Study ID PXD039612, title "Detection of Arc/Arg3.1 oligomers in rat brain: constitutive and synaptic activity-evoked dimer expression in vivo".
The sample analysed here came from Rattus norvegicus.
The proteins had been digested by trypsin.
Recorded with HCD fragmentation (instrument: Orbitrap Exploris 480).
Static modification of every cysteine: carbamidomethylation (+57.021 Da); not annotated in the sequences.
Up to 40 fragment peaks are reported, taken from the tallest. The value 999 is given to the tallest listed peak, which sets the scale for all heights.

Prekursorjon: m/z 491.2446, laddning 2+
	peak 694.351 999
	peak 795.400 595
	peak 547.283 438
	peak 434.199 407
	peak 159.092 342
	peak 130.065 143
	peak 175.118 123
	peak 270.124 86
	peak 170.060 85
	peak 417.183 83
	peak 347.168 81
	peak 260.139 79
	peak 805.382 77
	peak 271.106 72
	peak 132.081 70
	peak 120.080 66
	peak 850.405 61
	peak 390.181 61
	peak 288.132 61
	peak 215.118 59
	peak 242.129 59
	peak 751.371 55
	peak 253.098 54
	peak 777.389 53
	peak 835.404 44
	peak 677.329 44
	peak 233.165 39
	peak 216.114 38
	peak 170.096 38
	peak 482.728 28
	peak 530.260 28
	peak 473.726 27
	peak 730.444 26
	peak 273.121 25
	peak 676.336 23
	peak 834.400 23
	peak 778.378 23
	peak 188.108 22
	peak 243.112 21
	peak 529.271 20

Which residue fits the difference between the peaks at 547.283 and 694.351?
Spacing 147.068 -> phenylalanine (F), residue mass 147.068.

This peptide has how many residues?
Number of residues: 8.

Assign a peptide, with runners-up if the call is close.
WTFLSGDR
Certainty: 0.99

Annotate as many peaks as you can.
694.351 y6, 795.400 y7, 547.283 y5, 434.199 y4, 159.092 imm. W, 175.118 y1, 270.124 b2-H2O, 347.168 y3, 260.139 a2, 120.080 imm. F, 288.132 b2, 777.389 y7-H2O, 677.329 y6-NH3, 482.728 prec-NH3++, 530.260 y5-NH3, 273.121 y2-NH3, 676.336 y6-H2O, 778.378 y7-NH3, 529.271 y5-H2O

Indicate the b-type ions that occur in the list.
b2.